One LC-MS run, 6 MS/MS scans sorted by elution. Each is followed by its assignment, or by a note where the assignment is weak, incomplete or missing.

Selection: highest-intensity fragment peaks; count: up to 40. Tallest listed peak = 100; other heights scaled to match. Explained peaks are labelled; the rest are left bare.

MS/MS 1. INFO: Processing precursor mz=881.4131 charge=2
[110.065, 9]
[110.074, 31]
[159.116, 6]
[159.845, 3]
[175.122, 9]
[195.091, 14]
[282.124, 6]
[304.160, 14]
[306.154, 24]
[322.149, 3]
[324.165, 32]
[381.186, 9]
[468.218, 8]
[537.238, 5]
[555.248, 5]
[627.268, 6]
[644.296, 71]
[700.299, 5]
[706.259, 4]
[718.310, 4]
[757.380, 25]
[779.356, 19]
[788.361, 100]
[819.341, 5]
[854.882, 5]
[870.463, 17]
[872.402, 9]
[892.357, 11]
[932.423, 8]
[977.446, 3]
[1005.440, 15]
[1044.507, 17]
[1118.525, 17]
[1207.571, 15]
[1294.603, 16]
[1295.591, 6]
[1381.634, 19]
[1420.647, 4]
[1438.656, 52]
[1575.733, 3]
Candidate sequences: no peptide assigned

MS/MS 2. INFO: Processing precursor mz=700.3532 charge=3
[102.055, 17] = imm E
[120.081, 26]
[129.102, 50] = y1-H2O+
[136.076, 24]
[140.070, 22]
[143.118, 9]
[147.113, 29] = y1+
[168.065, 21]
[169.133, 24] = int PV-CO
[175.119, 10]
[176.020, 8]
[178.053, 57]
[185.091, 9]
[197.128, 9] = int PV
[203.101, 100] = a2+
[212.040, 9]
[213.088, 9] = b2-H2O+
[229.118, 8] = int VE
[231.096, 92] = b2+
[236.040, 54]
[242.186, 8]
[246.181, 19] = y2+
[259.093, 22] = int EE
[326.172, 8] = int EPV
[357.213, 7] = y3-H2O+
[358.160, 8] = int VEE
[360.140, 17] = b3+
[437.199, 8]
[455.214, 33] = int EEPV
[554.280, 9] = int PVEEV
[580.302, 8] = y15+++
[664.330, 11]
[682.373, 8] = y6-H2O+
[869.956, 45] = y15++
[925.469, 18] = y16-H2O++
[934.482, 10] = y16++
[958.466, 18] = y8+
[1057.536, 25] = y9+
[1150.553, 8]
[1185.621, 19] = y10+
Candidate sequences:
1) TEEPVEEVKVEEPVEEVK at M+1 90%
Modified residues: none
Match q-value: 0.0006
Taxon: Dictyostelium discoideum
Order not fixed by the main ion series: T1-E2, P4-V8, E11-E16

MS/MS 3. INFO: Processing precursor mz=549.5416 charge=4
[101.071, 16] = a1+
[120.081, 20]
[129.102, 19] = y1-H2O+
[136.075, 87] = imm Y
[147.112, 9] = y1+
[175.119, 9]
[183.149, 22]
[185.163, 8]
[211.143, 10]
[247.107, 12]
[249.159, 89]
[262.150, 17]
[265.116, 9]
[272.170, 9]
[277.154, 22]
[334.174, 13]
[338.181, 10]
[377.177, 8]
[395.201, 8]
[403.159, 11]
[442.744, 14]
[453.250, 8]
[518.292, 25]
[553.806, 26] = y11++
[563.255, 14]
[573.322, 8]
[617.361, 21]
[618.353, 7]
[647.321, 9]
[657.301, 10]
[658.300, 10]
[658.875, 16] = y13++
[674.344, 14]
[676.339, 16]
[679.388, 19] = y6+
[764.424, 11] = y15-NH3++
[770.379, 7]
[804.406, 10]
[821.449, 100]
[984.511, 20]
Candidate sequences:
1) QYC[+57.0215]VVLDPIGANGKPQLGHK at M+1 60%

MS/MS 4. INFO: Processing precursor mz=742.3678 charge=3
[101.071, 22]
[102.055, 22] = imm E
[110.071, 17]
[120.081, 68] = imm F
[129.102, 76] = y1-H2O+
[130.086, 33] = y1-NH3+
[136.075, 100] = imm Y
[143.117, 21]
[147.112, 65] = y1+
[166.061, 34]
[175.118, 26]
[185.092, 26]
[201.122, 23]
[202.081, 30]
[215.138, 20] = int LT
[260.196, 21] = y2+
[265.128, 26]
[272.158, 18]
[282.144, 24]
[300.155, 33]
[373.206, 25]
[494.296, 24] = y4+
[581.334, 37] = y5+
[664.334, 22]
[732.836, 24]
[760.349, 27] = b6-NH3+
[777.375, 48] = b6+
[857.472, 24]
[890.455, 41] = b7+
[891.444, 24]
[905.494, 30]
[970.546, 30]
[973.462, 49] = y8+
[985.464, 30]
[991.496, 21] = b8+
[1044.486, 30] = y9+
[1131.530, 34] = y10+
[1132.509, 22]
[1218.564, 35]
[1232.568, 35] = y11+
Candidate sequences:
1) KLEEYNLTTSADNYSSFLK at M+2 99%
Modified residues: none
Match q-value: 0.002
Taxon: Dictyostelium discoideum
Order not fixed by the main ion series: K1-N6, D12-Y14, S16-F17

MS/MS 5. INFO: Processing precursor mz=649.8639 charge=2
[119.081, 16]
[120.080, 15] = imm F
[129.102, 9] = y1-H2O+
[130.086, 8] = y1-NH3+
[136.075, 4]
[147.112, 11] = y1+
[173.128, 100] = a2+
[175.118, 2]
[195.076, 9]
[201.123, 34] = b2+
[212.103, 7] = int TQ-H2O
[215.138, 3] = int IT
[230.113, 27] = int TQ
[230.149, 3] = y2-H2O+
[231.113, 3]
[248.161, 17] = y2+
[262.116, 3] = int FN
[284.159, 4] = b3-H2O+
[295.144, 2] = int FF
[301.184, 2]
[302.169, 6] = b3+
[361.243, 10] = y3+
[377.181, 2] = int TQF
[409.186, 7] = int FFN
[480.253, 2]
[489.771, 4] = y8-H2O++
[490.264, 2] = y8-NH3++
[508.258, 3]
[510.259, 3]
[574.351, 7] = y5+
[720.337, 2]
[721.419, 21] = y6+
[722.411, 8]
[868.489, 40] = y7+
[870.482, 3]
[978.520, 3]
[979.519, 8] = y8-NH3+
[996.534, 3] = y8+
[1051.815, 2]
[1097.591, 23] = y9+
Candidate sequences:
1) SITQFFNVLTK at M+1 99%
Modified residues: none
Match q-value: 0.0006
Taxon: Dictyostelium discoideum
Order not fixed by the main ion series: S1-I2, N7-V8

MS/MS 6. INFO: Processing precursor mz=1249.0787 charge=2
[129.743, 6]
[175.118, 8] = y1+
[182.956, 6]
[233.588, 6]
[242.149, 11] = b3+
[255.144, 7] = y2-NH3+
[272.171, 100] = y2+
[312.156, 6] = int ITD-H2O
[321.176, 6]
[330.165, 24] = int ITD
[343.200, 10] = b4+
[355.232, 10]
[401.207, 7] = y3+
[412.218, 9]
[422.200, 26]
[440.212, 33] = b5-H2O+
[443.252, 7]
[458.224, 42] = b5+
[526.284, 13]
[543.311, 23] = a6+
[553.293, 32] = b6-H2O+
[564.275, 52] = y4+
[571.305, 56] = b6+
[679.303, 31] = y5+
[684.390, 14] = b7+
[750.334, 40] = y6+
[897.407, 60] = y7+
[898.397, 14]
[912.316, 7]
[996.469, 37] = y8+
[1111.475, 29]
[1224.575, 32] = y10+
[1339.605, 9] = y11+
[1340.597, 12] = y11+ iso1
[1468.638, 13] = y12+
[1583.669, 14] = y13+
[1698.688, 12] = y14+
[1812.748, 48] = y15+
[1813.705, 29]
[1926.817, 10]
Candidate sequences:
1) AGITDLINDDEDLDVFADYEPR at M+1 99%
Modified residues: none
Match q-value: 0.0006
Taxon: Dictyostelium discoideum
Order not fixed by the main ion series: A1-I3, L13-D14

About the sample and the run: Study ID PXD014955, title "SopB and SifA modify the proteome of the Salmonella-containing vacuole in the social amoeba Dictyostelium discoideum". Organisms in this study: Dictyostelium discoideum and Salmonella enterica subsp. enterica serovar Typhimurium str. 14028S. Conditions of this sample: fraction: gel slice 3. Cleaved with trypsin. Spectra from Q Exactive, fragmentation method HCD.